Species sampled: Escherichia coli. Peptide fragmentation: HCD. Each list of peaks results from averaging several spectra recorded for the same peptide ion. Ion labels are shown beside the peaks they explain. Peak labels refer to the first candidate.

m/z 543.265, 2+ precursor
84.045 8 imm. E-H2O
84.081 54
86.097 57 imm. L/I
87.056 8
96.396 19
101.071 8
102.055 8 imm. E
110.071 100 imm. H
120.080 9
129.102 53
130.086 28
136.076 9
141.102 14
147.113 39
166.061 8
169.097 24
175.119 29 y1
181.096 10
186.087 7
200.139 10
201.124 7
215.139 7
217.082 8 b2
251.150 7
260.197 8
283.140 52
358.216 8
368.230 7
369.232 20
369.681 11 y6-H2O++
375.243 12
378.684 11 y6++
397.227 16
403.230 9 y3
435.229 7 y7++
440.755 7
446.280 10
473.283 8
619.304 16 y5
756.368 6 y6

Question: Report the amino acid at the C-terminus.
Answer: Arginine, R.

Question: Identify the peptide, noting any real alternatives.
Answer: TDLHTDVER
Estimated confidence: confident

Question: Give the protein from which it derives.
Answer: Tyrosine recombinase XerC (xerC, P0A8P6), residues 2 to 10.

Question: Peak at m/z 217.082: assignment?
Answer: The peak at m/z 217.082 is b2: the first 2 residues (TD), charge 1+.

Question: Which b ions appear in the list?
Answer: b2.

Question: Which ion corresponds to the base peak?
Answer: For m/z 110.071, the assignment is imm. H: the immonium ion of histidine.